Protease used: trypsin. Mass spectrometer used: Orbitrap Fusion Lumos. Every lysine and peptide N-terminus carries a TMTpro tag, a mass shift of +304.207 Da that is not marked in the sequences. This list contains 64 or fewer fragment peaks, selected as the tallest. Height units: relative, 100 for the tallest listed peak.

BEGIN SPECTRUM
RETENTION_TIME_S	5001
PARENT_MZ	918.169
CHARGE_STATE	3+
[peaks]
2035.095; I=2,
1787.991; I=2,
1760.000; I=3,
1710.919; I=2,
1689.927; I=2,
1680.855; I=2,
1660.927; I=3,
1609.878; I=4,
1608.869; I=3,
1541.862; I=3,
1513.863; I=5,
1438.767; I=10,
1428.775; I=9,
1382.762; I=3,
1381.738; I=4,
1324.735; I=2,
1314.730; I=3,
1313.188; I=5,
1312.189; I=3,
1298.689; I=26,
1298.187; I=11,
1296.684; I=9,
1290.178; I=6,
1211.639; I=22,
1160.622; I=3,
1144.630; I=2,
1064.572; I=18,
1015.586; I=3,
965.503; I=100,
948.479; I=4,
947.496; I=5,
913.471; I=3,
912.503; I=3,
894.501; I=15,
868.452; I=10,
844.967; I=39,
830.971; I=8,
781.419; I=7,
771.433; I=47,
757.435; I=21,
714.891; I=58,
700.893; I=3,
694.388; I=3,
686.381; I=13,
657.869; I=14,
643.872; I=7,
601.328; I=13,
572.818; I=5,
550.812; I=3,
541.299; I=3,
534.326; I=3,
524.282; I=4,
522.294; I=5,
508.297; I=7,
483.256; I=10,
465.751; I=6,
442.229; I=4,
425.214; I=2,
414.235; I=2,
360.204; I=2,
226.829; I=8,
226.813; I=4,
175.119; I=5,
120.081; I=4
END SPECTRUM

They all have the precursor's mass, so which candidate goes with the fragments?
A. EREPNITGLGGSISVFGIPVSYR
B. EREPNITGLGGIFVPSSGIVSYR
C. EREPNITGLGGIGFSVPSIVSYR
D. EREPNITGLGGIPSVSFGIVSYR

Option B: EREPNITGLGGIFVPSSGIVSYR. A count of matched b and y ions gives 18 for A, 30 for B, 21 for C and 22 for D.

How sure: almost certain
Assigned peaks: 175.119 (y1), 425.214 (y3), 524.282 (y4), 694.388 (y6), 781.419 (y7), 868.452 (y8), 965.503 (y9), 483.256 (y9^2), 1064.572 (y10), 1211.639 (y11), 1324.735 (y12), 1381.738 (y13), 1438.767 (y14), 1608.869 (y16), 360.204 (b3^2), 465.751 (b5^2), 522.294 (b6^2), 1144.630 (b7), 572.818 (b7^2), 601.328 (b8^2), 1314.730 (b9), 657.869 (b9^2), 686.381 (b10^2), 1428.775 (b11), 714.891 (b11^2), 1541.862 (b12), 771.433 (b12^2), 844.967 (b13^2), 1787.991 (b14), 894.501 (b14^2), 947.496 (y9-H2O), 948.479 (y9-NH3), 913.471 (b5-NH3), 1513.863 (a12), 1760.000 (a14), 442.229 (int PSSGI), 541.299 (int PSSGIV), 120.081 (imm F), 1609.878 (y16 iso1)